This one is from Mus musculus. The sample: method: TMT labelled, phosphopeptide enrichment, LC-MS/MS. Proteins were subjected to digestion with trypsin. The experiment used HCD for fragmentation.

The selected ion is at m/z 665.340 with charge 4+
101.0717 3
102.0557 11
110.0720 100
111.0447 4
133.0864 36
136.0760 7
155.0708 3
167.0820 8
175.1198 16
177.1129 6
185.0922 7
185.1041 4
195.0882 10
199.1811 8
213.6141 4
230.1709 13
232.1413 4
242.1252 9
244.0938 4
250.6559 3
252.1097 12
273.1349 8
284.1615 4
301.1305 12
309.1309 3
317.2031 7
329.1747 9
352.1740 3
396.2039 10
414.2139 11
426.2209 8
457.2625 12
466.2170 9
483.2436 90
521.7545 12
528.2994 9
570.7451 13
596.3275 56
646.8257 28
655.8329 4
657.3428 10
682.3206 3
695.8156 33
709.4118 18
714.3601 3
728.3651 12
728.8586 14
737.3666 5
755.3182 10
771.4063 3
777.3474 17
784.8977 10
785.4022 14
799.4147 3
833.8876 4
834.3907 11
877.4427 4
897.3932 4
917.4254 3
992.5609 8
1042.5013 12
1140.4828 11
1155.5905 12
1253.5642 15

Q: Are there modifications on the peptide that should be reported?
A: Yes - a TMT 6/10/11-plex tag on the N-terminus and phosphorylation on S3.

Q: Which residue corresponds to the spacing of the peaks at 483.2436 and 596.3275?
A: The observed gap, 113.0839, agrees with the residue mass of leucine or isoleucine (L/I), 113.0841.

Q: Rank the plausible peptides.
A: (+229.16)-SAS(+79.97)AEAANEIHYIPSVLIGGHGR
Assignment confidence: probable, 85%
Close rivals: (+229.16)-S(+79.97)ASAEAANEIHYIPSVLIGGHGR - outside chance, 10%
These differ only in where the modification sits.

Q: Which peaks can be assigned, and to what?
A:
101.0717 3 unassigned
102.0557 11 imm E
110.0720 100 imm H
111.0447 4 unassigned
133.0864 36 unassigned
136.0760 7 imm Y
155.0708 3 unassigned
167.0820 8 internal-PS-H2O
175.1198 16 y1
177.1129 6 unassigned
185.0922 7 internal-PS
185.1041 4 y3++
195.0882 10 internal-GH
199.1811 8 unassigned
213.6141 4 y4++
230.1709 13 whole tag
232.1413 4 y2
242.1252 9 y5++
244.0938 4 internal-NE
250.6559 3 unassigned
252.1097 12 internal-GGH
273.1349 8 internal-HY-CO
284.1615 4 internal-PSV
301.1305 12 internal-HY
309.1309 3 internal-GGHG
317.2031 7 b1
329.1747 9 unassigned
352.1740 3 y3-NH3
396.2039 10 unassigned
414.2139 11 internal-IHY
426.2209 8 y4
457.2625 12 b3-H3PO4
466.2170 9 y5-NH3
483.2436 90 y5
521.7545 12 unassigned
528.2994 9 b4-H3PO4
570.7451 13 unassigned
596.3275 56 y6
646.8257 28 b11-H3PO4++
655.8329 4 unassigned
657.3428 10 b5-H3PO4
682.3206 3 unassigned
695.8156 33 b11++
709.4118 18 y7
714.3601 3 unassigned
728.3651 12 unassigned
728.8586 14 unassigned
737.3666 5 unassigned
755.3182 10 b5
771.4063 3 unassigned
777.3474 17 b12++
784.8977 10 b13-H3PO4++
785.4022 14 b13-H3PO4++ isotope
799.4147 3 b7-H3PO4
833.8876 4 b13++
834.3907 11 unassigned
877.4427 4 unassigned
897.3932 4 b7
917.4254 3 b15-NH3++
992.5609 8 y10
1042.5013 12 b9-H3PO4
1140.4828 11 b9
1155.5905 12 b10-H3PO4
1253.5642 15 b10

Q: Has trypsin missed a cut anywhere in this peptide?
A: Missed cleavages: none.

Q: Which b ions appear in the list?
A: b1, b5, b7, b9, b10, b11, b12 and b13.

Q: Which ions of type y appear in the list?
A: y1, y2, y3, y4, y5, y6, y7 and y10.

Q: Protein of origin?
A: Astrotactin-1 (Astn1, Q61137), residues 192 to 214.